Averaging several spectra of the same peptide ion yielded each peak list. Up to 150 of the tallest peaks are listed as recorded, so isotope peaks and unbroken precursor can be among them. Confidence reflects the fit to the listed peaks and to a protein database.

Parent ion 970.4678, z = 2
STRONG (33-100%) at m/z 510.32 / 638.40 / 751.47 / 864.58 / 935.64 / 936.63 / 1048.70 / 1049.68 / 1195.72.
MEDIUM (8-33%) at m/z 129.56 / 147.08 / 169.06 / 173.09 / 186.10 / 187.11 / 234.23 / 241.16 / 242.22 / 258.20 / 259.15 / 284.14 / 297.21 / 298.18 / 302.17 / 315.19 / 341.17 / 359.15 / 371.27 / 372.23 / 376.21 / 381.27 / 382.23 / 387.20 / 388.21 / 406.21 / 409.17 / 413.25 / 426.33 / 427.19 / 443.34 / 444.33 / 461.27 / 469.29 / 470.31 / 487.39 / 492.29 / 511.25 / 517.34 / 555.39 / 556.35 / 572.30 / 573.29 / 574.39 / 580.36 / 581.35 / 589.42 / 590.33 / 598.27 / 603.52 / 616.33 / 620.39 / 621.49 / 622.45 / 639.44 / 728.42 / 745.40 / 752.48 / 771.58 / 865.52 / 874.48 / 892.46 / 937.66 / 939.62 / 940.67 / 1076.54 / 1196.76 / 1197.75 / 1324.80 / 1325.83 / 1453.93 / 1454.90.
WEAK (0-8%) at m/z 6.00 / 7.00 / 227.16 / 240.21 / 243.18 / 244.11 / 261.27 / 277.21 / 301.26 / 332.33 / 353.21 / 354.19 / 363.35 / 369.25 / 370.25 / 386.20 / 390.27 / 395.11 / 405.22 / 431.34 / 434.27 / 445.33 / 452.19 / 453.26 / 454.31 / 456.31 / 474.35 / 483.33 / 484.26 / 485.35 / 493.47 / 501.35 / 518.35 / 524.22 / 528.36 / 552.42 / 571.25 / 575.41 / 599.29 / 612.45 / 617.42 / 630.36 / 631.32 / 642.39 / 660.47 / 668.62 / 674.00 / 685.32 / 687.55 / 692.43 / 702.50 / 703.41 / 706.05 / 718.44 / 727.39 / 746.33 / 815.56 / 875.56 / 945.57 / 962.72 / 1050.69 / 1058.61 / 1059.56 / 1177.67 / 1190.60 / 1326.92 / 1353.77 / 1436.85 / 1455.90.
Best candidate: DGEGQEEFIAILQEFSK [near certain]
Modified residues: none | Theoretical neutral mass: 1938.9211 Da
What each peak is:
* 147.08 = y1 +K
* 234.23 = y2 +S
* 381.27 = y3 +F
* 510.32 = y4 +E
* 638.40 = y5 +Q
* 751.47 = y6 +L
* 864.58 = y7 +I
* 935.64 = y8 +A
* 1048.70 = y9 +I
* 1195.72 = y10 +F
* 1324.80 = y11 +E
* 1453.93 = y12 +E
* 173.09 = b2 +DG
* 302.17 = b3 +E
* 359.15 = b4 +G
* 487.39 = b5 +Q
* 616.33 = b6 +E
* 745.40 = b7 +E
* 892.46 = b8 +F
* 1076.54 = b10 +IA
* 363.35 = y3-H2O
* 492.29 = y4-H2O
* 620.39 = y5-H2O
* 1177.67 = y10-H2O
* 1436.85 = y12-NH3
* 284.14 = b3-H2O
* 341.17 = b4-H2O
* 469.29 = b5-H2O
* 598.27 = b6-H2O
* 874.48 = b8-H2O
* 1058.61 = b10-H2O
* 1059.56 = b10-NH3
* 493.47 = y4-H2O+i
* 511.25 = y4+i
* 639.44 = y5+i
* 746.33 = b7+i
* 752.48 = y6+i
* 865.52 = y7+i
* 875.56 = b8-H2O+i
* 936.63 = y8+i
* 1049.68 = y9+i
* 1196.76 = y10+i
* 1325.83 = y11+i
* 1454.90 = y12+i

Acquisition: Species: Zea mays. The technique used to fragment the peptides was HCD. Low-resolution MS/MS; allow 0.5 m/z on fragment masses.